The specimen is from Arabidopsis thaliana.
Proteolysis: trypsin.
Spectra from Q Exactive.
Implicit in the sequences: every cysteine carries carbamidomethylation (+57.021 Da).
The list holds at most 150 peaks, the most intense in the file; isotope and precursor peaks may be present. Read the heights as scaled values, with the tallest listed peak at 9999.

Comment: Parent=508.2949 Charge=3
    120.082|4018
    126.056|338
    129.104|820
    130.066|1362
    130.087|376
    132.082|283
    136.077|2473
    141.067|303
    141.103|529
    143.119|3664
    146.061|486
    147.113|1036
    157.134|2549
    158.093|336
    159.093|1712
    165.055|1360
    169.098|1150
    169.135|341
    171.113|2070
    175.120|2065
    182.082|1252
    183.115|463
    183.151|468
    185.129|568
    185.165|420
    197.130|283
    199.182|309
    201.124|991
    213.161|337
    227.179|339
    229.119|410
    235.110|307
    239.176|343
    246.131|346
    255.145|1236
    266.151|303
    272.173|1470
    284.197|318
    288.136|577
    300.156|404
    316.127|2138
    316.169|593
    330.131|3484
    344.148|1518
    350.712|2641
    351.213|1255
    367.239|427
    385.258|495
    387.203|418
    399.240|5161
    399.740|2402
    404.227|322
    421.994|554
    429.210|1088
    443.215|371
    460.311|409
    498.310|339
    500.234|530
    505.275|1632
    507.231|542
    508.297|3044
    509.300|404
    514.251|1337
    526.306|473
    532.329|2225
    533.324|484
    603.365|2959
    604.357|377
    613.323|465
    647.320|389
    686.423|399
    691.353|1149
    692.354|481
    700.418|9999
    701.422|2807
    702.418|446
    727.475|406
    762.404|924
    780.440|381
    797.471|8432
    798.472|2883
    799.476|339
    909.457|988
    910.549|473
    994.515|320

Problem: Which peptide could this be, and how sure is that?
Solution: AVVDDILPPAFLPR
Est. probability: 0.99

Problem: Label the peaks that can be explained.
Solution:
- y6, 700.418
- y7, 797.471
- y7(2+), 399.240
- Imm-F, 120.082
- a2, 143.119
- int VDD, 330.131
- p(3+), 508.297
- y5, 603.365
- y7 13C, 798.472
- y6 13C, 701.422
- y6(2+), 350.712
- y7(2+) 13C, 399.740
- y4, 532.329
- b2, 171.113
- y1, 175.120
- int DDI, 344.148
- y2, 272.173
- y6(2+) 13C, 351.213
- y2-NH3, 255.145
- int PA, 169.098
- int DI-CO, 201.124
- int PAF, 316.169
- b5, 500.234
- int PA-CO, 141.103
- y3, 385.258
- y8, 910.549
- int PPAFL, 526.306
- b6, 613.323
- int DI, 229.119
- y7-NH3, 780.440
- int VDDI, 443.215
- int IL, 227.179
- y7 13C2, 799.476
- y1-NH3, 158.093
- int IL-CO, 199.182
- int PPA, 266.151

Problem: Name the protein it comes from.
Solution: MA3 DOMAIN-CONTAINING TRANSLATION REGULATORY FACTOR 3 (MRF3, Q8W4Q4), residues 221 to 234; the same sequence is also encoded elsewhere (other genes: 1).

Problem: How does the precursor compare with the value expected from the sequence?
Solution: We calculate m/z 508.2924, so the error is +4.8 ppm.

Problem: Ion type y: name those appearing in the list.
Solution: y1, y2, y3, y4, y5, y6, y7 and y8.